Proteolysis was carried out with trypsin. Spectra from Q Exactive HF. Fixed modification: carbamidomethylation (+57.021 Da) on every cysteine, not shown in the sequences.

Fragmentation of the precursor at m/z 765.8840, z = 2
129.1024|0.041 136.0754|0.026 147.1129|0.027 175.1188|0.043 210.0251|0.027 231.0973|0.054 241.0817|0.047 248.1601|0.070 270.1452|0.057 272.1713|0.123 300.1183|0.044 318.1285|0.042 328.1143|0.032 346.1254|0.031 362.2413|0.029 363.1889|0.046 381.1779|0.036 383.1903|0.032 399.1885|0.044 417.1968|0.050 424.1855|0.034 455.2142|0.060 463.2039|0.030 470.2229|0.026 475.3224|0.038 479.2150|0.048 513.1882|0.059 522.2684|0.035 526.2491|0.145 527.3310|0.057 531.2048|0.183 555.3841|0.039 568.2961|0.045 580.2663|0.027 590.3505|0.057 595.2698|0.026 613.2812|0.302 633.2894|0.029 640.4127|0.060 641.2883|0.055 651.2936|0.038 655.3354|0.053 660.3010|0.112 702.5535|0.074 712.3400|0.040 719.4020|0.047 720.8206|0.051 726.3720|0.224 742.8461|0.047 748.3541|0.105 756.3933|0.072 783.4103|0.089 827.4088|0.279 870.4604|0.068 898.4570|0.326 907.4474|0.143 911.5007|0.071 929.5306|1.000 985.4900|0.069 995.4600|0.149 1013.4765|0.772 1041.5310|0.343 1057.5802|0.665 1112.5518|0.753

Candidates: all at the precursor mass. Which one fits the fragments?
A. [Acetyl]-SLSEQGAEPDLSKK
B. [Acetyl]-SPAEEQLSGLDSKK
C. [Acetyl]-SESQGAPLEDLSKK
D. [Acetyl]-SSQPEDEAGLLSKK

Final answer: C, [Acetyl]-SESQGAPLEDLSKK. The number of matched b and y ions is 4 for A, 3 for B, 9 for C and 3 for D.

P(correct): 99%
Fragment annotation: 929.53 -> y_8, 1057.58 -> y_10, 531.20 -> b_5, 455.21 -> internal PLED, 513.19 -> b_5-H2O, 590.35 -> y_5, 231.10 -> a_2, 241.08 -> b_2-H2O, 719.40 -> y_6, 568.30 -> internal PLEDL, 318.13 -> a_3, 129.10 -> y_1-H2O, 475.32 -> y_4, 328.11 -> b_3-H2O, 346.13 -> b_3, 362.24 -> y_3, 147.11 -> y_1